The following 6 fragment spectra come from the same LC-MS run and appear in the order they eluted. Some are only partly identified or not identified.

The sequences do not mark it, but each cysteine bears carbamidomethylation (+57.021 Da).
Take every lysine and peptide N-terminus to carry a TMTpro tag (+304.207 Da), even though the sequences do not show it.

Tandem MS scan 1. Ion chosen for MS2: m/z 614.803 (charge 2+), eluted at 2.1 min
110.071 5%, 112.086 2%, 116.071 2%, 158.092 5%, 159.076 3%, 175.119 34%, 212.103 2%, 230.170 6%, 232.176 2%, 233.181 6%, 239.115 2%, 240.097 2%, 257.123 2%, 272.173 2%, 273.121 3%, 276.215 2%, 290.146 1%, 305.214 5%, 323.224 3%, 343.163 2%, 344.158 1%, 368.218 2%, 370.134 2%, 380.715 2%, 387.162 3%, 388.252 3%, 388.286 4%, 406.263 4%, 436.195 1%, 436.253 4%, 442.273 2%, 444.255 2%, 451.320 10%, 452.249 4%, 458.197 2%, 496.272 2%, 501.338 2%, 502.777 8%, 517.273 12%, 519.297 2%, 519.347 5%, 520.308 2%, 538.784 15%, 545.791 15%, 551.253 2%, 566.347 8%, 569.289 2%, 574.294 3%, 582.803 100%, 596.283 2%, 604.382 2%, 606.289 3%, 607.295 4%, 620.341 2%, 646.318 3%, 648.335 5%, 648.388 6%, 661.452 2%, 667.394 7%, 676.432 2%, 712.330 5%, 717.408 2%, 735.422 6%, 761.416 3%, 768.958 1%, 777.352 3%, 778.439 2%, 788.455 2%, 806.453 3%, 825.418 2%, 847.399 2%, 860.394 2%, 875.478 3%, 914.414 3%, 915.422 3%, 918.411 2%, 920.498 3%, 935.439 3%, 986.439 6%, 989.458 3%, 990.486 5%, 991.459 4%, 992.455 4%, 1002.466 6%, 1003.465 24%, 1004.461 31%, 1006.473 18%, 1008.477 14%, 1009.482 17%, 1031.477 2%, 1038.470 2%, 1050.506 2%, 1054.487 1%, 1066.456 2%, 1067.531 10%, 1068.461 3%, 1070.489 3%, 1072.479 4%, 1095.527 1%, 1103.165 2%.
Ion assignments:
- 175.119: y1
- 290.146: y2
- 517.273: y4
- 646.318: y5
- 777.352: y6
- 452.249: b1
- 712.330: b3
- 825.418: b4
- 1054.487: b6
- 158.092: y1-NH3
- 273.121: y2-NH3
- 387.162: y3-NH3
- 648.335: b3-CH4SO
- 761.416: b4-CH4SO
- 990.486: b6-CH4SO
- 582.803: precursor-CH4SO^2
- 606.289: precursor-NH3^2
- 112.086: Imm-R-NH3
- 305.214: cleaved tag
Peptide candidates:
#1 M(+15.99)MELNDR | 0.85
Molecular formula: C43[13C]7H86N12[15N]2O17S2 | Backbone bonds with an ion: 6 of 6 | Protein match: Glial fibrillary acidic protein (GFAP, P14136) | Termini: one end was not made by the enzyme

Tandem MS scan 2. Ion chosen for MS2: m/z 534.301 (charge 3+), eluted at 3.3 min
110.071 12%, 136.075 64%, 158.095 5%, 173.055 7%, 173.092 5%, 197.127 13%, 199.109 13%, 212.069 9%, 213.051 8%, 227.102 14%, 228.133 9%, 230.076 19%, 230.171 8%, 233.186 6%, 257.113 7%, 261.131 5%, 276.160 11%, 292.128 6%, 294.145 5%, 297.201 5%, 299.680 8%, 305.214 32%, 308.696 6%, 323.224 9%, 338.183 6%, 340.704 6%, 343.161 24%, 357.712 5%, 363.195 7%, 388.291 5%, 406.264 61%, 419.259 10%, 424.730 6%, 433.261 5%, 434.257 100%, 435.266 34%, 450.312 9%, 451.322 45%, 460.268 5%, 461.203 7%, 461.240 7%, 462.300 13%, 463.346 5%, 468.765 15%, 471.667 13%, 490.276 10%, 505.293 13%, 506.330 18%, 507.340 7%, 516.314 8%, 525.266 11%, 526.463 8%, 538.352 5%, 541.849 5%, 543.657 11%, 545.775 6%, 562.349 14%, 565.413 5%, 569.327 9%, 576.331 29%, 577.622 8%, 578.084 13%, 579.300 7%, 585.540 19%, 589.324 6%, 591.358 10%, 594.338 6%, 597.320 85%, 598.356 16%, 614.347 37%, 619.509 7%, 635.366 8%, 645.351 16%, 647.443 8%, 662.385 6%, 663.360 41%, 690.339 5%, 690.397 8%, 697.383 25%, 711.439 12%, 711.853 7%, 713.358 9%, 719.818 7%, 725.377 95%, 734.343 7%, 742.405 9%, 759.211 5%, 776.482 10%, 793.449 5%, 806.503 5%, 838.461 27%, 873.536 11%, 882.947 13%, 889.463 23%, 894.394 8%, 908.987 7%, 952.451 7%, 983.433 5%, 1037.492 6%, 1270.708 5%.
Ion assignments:
- 451.322: y1
- 598.356: y2
- 299.680: y2^2
- 711.439: y3
- 434.257: b1
- 505.293: b2
- 576.331: b3
- 663.360: b4
- 889.463: b6
- 647.443: y3-CH4SO
- 776.482: y4-CH4SO
- 873.536: y5-CH4SO
- 460.268: y5-H2O^2
- 645.351: b4-H2O
- 742.405: b5-H2O
- 406.264: a1
- 635.366: a4
- 305.214: cleaved tag
Peptide candidates:
#1 EAASPELM(+15.99)K via the M+1 peak | 0.99
Molecular formula: C57[13C]14H120N12[15N]4O22S | Backbone bonds with an ion: 7 of 8 | Protein match: Advillin (AVIL, O75366)

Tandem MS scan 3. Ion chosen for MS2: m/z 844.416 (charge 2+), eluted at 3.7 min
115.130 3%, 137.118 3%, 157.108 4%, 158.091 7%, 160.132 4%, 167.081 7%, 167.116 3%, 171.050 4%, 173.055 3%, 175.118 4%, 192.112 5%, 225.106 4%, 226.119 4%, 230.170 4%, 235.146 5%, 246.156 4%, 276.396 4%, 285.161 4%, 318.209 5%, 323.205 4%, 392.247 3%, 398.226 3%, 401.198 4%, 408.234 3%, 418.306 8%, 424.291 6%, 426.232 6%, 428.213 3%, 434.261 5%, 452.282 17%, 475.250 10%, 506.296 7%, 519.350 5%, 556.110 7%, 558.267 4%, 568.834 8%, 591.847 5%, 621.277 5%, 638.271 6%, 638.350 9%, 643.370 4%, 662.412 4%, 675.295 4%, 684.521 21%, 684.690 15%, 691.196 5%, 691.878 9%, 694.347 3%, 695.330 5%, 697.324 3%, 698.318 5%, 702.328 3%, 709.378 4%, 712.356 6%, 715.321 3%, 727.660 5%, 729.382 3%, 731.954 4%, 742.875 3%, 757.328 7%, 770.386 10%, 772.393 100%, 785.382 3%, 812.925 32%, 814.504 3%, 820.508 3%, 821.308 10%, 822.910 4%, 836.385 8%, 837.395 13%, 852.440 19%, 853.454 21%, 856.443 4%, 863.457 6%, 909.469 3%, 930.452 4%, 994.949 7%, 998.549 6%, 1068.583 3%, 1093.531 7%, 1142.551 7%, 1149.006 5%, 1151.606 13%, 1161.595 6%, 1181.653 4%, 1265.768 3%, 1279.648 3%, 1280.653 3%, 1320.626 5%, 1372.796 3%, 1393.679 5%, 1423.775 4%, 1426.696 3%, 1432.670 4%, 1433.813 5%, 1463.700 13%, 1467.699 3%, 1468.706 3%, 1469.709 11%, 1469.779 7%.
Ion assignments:
- 175.118: y1
- 836.385: y7
- 452.282: b1
- 638.350: b3
- 852.440: b5
- 1279.648: b9
- 157.108: y1-H2O
- 158.091: y1-NH3
- 772.393: y7-CH4SO
- 424.291: a1
- 1280.653: b9 isotope
Peptide candidates:
#1 FEGVDPQTTSM(+15.99)R | 0.35

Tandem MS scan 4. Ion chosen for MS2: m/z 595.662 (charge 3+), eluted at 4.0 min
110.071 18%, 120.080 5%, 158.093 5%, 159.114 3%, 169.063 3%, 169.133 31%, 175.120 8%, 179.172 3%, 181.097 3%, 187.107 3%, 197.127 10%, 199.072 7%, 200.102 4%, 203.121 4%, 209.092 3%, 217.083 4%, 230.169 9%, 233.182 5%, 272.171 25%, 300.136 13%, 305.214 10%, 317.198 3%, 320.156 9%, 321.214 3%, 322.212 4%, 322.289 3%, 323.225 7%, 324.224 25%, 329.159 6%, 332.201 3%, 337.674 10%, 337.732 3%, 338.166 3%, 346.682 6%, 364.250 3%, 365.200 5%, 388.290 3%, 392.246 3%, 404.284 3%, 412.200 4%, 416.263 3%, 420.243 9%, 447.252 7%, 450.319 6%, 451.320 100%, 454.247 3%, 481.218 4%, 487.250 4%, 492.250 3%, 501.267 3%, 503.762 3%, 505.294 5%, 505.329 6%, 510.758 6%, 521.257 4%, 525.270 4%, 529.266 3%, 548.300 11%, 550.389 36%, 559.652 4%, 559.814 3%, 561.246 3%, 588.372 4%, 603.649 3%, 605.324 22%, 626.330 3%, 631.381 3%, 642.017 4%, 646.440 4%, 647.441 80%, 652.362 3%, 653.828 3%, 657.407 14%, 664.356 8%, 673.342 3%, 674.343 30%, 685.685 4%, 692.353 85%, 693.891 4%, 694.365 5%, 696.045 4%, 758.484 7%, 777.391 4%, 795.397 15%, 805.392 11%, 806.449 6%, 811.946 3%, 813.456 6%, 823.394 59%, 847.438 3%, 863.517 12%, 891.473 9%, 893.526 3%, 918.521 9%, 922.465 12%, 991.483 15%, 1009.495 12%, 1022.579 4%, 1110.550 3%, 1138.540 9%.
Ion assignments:
- 451.320: y1
- 550.389: y2
- 647.441: y3
- 324.224: y3^2
- 863.517: y5
- 420.243: b1
- 548.300: b2
- 605.324: b3
- 692.353: b4
- 823.394: b5
- 922.465: b6
- 1009.495: b7
- 1138.540: b8
- 674.343: b4-H2O
- 991.483: b7-H2O
- 392.246: a1
- 664.356: a4
- 795.397: a5
- 1110.550: a8
- 159.114: VS-CO internal
- 169.133: PV-CO internal
- 187.107: VS internal
- 197.127: PV internal
- 199.072: SE-H2O internal
- 217.083: SE internal
- 305.214: cleaved tag
Peptide candidates:
#1 N(+0.98)QGSMVSEPVK | 0.99
Molecular formula: C64[13C]14H131N15[15N]4O25S | Backbone bonds with an ion: 10 of 10 | Protein match: Microtubule-associated protein 6 (MAP6, Q96JE9)

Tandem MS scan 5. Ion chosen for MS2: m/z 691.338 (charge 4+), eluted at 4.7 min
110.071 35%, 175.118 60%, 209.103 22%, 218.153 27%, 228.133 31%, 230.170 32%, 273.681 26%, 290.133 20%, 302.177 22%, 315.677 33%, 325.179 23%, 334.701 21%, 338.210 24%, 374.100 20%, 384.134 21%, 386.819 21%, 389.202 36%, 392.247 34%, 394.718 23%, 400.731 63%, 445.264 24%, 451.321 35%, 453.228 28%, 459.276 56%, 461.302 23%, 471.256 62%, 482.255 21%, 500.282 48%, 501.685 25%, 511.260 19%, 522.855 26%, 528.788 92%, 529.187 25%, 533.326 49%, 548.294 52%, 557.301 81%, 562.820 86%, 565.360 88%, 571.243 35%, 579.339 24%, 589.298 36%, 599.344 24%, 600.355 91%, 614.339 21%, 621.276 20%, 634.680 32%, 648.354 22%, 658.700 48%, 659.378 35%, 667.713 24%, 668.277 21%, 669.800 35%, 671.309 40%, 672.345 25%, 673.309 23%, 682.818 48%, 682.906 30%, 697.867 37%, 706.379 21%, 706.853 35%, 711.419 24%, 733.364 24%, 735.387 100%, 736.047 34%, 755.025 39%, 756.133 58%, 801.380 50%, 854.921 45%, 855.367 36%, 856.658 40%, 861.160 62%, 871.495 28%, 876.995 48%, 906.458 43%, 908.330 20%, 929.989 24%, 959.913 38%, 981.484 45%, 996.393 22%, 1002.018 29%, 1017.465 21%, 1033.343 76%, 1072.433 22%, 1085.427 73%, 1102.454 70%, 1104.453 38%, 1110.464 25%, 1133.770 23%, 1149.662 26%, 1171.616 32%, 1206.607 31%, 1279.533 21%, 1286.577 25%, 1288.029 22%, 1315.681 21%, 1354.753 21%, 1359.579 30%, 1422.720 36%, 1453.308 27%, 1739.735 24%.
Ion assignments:
- 175.118: y1
- 1279.533: y10
- 392.247: b1
- 315.677: b3^2
- 400.731: b5^2
- 871.495: b6
- 500.282: b7^2
- 528.788: b8^2
- 557.301: b9^2
- 706.379: b12^2
- 1102.454: y9-CH4SO
- 1286.577: y11-CH4SO
- 711.419: b4-H2O
- 548.294: b9-H2O^2
- 697.867: b12-NH3^2
- 110.071: Imm-H
Peptide candidates:
#1 SHTVAAQGGINAALGNM(+15.99)EEDNWR via the M+1 peak | 0.85
Molecular formula: C109[13C]7H182N34[15N]2O40S | Backbone bonds with an ion: 10 of 22 | Protein match: Succinate dehydrogenase [ubiquinone] flavoprotein subunit, mitochondrial (SDHA, P31040)

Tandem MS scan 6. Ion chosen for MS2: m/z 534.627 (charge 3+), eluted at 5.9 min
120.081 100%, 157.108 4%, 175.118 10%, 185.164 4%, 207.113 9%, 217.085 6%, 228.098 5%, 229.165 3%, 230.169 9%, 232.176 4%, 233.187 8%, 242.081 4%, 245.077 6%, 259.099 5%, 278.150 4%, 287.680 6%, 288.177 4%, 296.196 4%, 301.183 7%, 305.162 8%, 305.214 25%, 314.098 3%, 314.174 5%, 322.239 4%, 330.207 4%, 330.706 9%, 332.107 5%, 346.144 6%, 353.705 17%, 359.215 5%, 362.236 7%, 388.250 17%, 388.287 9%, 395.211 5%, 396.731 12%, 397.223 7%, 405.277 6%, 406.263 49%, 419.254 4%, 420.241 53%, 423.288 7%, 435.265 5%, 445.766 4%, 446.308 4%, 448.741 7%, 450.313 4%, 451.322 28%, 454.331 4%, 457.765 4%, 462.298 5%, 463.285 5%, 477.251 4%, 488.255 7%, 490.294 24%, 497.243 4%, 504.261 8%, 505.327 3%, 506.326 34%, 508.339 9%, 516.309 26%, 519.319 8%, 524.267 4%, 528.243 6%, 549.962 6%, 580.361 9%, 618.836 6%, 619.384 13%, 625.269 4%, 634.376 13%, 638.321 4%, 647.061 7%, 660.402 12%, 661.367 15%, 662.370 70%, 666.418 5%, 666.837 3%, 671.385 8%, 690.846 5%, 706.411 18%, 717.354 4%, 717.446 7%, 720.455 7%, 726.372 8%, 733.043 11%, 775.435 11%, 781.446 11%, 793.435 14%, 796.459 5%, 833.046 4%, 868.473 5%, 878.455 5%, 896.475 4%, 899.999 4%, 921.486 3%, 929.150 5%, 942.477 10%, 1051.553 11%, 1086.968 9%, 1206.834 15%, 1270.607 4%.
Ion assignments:
- 451.322: y1
- 508.339: y2
- 296.196: y3^2
- 706.411: y4
- 353.705: y4^2
- 793.435: y5
- 397.223: y5^2
- 314.174: y6^3
- 420.241: b1
- 662.370: b3
- 896.475: b5
- 287.680: y3-NH3^2
- 775.435: y5-H2O
- 1051.553: y7-H2O
- 878.455: b5-H2O
- 505.327: a2
- 634.376: a3
- 868.473: a5
- 120.081: Imm-F
- 305.214: cleaved tag
Peptide candidates:
#1 DLEFSDT(-18.01)GK | 0.55
#2 DLEFSD(-18.01)TGK | 0.30
Same sequence; the site is what is uncertain.
Protein match: Sodium channel regulatory subunit beta-4 (SCN4B, Q8IWT1)

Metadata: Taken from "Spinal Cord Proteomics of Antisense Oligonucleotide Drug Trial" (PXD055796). The sample under study is from Homo sapiens. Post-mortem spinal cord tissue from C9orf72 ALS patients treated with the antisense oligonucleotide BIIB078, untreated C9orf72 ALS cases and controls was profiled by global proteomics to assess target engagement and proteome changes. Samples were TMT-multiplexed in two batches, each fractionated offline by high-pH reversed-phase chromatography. Proteins were digested with trypsin. Instrument: Orbitrap Astral, HCD.